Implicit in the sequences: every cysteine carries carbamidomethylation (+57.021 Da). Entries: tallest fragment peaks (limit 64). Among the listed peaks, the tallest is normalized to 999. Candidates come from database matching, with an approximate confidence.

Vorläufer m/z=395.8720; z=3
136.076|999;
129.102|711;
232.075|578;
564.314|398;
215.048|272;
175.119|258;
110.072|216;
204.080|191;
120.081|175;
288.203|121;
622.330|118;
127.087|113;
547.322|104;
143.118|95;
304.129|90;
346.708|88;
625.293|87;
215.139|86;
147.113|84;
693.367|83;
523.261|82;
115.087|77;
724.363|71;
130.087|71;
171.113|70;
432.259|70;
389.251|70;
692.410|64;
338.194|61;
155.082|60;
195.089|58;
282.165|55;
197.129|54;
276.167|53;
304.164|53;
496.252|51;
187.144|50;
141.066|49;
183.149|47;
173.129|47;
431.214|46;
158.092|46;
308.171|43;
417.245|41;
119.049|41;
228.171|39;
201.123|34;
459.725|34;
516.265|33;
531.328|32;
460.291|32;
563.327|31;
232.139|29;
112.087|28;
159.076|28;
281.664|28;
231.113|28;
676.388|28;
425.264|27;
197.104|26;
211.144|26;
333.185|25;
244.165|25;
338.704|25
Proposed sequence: GPLGHVEYTGR
Posterior probability: 0.99
Mods: none
Elemental formula: C52H80N16O16
Calculated monoisotopic mass: 1184.5938 Da
Bonds covered: 9 of 10
Source protein: Nitrate reductase (LOC100829419, A0A0Q3FHC7)
Observed mass: 1184.594 Da
Order not shown by the fragments: G1-P2
Peak identities:
mz,ion
175.119,y1
232.139,y2
333.185,y3
496.252,y4
625.293,y5
724.363,y6
431.214,y7(2+)
459.725,y8(2+)
516.265,y9(2+)
155.082,b2
158.092,y1-NH3
127.087,a2
308.171,int(LGH)
110.072,immonium H
112.087,immonium R-NH3
136.076,immonium Y

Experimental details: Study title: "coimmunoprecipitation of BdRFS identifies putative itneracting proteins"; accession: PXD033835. Organism: Brachypodium distachyon. Recorded for this sample: material: leaf; health: healthy; extract: co-immunoprecipitation eluate, in-gel trypsin digest. The digest was prepared with trypsin. MS2 spectra: HCD, acquired on Q Exactive HF.